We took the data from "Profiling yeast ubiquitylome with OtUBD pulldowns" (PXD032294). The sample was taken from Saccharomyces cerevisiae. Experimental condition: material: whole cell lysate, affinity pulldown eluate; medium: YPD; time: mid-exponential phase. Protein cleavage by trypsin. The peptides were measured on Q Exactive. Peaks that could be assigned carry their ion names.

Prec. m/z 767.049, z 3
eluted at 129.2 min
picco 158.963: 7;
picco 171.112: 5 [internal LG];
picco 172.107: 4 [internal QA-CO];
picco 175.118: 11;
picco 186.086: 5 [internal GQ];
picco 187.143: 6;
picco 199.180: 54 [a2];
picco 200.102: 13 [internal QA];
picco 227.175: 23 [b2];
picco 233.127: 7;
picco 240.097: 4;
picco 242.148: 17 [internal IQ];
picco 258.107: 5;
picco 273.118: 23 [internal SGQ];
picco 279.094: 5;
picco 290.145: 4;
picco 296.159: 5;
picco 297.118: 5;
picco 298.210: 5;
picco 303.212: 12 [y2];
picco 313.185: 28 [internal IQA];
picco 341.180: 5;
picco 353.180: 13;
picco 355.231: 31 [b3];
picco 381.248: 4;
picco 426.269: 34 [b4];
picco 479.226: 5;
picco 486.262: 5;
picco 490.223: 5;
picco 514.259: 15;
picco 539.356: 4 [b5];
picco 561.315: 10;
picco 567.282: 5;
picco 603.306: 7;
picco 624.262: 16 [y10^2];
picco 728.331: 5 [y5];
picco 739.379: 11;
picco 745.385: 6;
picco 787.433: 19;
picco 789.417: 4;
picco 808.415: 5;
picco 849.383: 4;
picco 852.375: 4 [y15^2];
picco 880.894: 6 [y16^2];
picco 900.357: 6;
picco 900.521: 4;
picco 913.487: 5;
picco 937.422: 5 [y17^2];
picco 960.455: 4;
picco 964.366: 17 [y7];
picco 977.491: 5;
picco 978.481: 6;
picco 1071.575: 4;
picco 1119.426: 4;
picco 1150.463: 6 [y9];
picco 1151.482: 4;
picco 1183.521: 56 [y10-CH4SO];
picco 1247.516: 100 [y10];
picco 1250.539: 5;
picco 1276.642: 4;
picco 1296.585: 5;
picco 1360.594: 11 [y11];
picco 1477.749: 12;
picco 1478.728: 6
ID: LIQALGASGQLPSVC[Methylthio]SYM[Oxidation]DRK
Match probability: 60%
Other possibilities: IIQALGASGQLPSVC[Methylthio]SYM[Oxidation]DRK, probability 35%
I/L variants: identical fragment masses.